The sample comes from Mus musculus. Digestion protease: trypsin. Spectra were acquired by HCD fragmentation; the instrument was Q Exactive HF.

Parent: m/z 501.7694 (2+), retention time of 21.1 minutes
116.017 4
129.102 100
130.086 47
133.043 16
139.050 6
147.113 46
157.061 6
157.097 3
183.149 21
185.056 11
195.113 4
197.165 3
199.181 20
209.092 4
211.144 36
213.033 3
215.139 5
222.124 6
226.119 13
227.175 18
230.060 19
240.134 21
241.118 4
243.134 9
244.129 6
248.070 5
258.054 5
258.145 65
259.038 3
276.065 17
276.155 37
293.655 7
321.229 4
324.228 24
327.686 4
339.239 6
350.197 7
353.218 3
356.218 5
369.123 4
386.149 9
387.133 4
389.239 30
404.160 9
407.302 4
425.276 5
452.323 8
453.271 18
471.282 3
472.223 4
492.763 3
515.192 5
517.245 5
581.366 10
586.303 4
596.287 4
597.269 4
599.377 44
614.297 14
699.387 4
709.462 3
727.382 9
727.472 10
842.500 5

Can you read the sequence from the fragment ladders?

Neutral precursor mass: 1001.524 Da, from m/z 501.7694 at charge 2+.

y-ion series, C-terminus onward, starting at 19.018 (water plus a proton):
y1 147.113: +128.095 = K
y2 276.155: +129.042 = E
y3 389.239: +113.084 = L/I
y5 599.377: +210.138 = a gap that fits L/I + P (order open)
y6 727.472: +128.095 = K
y7 842.500: +115.028 = D
From: last y ion; to: whole peptide (MH+); difference: 160.03 = C(+57.02)

b series, reading in from the N-terminus, initial value a proton (1.007):
b2 276.065: +275.058 = a gap that fits C(+57.02) + D (order open)
b3 404.160: +128.095 = K
b5 614.297: +210.137 = a gap that fits L/I + P (order open)
b6 727.382: +113.085 = L/I
Whole peptide (MH+, less water) minus the last b ion: 257.14 = a gap that fits E + K, or R + T (order open)

Result: C[+57.0215]DK(210.137 Da)LEK, incomplete where a mass is shown. L = Leu or Ile.

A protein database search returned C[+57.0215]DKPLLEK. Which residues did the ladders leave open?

The gap of 210.137 is PL, calculated 210.137.
Its calculated mass is 1001.522 Da, and the precursor gives 1001.524.

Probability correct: 99%
Assigned peaks: {"y1-H2O": 129.10, "y1-NH3": 130.09, "a1": 133.04, "y1": 147.11, "internal PL-CO": 183.15, "internal LL-CO": 199.18, "internal PL": 211.14, "internal LE-CO": 215.14, "internal LL": 227.18, "internal LE": 243.13, "internal DK": 244.13, "a2": 248.07, "b2-H2O": 258.05, "y2-H2O": 258.15, "b2": 276.07, "y2": 276.16, "internal PLL": 324.23, "internal KPL": 339.24, "internal LLE": 356.22, "b3-H2O": 386.15, "b3-NH3": 387.13, "y3": 389.24, "b3": 404.16, "internal KPLL": 452.32, "internal PLLE": 453.27, "p-H2O^2": 492.76, "y5-H2O": 581.37, "a5": 586.30, "b5-H2O": 596.29, "b5-NH3": 597.27, "y5": 599.38, "b5": 614.30, "a6": 699.39, "y6-H2O": 709.46, "b6": 727.38, "y6": 727.47, "y7": 842.50}